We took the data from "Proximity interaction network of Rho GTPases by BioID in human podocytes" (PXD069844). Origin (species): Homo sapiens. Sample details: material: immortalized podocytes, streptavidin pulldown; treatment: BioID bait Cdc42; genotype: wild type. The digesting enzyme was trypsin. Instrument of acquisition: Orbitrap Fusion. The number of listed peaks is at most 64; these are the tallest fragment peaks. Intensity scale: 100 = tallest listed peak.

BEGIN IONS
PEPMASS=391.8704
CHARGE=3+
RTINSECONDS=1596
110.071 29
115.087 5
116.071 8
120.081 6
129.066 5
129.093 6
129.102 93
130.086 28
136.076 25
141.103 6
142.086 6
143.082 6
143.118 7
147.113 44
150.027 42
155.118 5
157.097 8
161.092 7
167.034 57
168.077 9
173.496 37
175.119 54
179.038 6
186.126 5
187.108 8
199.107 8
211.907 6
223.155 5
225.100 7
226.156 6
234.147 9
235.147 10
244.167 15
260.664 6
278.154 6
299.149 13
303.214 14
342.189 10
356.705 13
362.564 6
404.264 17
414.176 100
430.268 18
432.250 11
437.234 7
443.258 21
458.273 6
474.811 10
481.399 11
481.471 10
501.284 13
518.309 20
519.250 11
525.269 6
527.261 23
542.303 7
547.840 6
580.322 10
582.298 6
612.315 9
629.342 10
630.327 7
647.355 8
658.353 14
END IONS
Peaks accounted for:
y1 175.119
y2 303.214
y3 404.264
y4 518.309
y5 647.355
b2 299.149
b3 414.176
b4 527.261
y4-17 501.284
y5-18 629.342
y5-17 630.327
Top hit: [Formyl]-RNDLENTKR (medium, 80%)
Precursor neutral mass: 1172.589 Da